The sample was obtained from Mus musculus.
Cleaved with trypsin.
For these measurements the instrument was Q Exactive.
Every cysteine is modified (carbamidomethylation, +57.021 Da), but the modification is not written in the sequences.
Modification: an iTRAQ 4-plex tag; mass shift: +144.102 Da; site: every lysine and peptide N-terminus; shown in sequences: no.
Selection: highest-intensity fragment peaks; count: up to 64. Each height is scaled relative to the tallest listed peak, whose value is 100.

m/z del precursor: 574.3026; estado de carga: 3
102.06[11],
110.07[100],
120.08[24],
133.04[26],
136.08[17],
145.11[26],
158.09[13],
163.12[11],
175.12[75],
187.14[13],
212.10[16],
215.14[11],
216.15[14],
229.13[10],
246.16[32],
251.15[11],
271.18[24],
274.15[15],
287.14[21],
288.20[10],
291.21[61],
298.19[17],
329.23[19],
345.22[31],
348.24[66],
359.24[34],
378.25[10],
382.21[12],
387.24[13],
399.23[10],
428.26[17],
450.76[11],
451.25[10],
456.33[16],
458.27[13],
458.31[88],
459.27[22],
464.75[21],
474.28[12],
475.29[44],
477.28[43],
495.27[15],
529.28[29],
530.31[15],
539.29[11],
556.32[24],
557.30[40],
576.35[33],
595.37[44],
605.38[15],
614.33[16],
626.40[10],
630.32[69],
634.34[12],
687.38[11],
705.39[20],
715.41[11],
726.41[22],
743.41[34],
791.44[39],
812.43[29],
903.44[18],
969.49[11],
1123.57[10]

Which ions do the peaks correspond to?
102.06 (E immonium), 133.04 (C(cam) immonium), 145.11 (tag ion), 246.16 (a1), 274.15 (b1), 291.21 (y1), 348.24 (y2), 359.24 (a2), 387.24 (b2), 458.27 (b3), 459.27 (y3-H2O), 477.28 (y3), 576.35 (y4), 630.32 (b5), 687.38 (y5-H2O), 705.39 (y5), 715.41 (a6), 743.41 (b6), 903.44 (b7)

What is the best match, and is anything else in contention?
EIADGLCLEVEGK (confident, 99%)

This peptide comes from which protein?
Translationally-controlled tumor protein (Tpt1, P63028), residues 22 to 34.